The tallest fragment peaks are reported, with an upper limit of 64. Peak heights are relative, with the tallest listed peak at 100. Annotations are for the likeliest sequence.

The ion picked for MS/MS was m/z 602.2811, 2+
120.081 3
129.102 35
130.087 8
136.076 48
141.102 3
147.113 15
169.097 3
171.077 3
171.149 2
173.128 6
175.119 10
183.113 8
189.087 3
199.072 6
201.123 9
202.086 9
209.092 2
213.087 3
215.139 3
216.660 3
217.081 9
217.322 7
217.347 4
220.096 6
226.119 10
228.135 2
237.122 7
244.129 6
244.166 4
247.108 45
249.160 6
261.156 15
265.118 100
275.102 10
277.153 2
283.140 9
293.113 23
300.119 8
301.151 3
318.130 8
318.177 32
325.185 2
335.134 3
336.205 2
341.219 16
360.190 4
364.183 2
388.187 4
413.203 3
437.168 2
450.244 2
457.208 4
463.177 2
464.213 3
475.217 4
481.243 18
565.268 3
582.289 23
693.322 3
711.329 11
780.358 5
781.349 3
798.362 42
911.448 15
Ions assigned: 147.113 -> y1 +K, 261.156 -> y2 +N, 318.177 -> y3 +G, 481.243 -> y4 +Y, 582.289 -> y5 +T, 711.329 -> y6 +E, 798.362 -> y7 +S, 911.448 -> y8 +L, 293.113 -> b2 +EY, 129.102 -> y1-18, 130.087 -> y1-17, 244.129 -> y2-17, 301.151 -> y3-17, 464.213 -> y4-17, 693.322 -> y6-18, 780.358 -> y7-18, 275.102 -> b2-18, 388.187 -> b3-18, 475.217 -> b4-18, 265.118 -> a2, 173.128 -> LS-28 internal, 183.113 -> LS-18 internal, 189.087 -> SE-28 internal, 199.072 -> SE-18 internal, 201.123 -> LS internal, 217.081 -> SE internal, 249.160 -> YL-28 internal, 277.153 -> YL internal, 300.119 -> SET-18 internal, 318.130 -> SET internal, 335.134 -> YGN internal, 136.076 -> Y immonium
Candidates:
- EYLSETYGNK: very high, 99%
Elemental formula: C53H78N12O20
Calculated mass: 1202.5455 Da
Matched intensity: 73%
Backbone bonds with an ion: 8 of 9
Species: Mus musculus
Neutral mass: 1202.548 Da

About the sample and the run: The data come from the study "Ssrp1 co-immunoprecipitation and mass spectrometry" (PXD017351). Sample source (organism): Mus musculus. Experimental condition: strain: E14 embryonic stem cells; material: cells; treatment: control: 3HA tag only (empty pCAG-3HA); extract: anti-HA immunoprecipitation. Digestion protease: trypsin. Spectra were acquired by HCD fragmentation; the instrument was Q Exactive.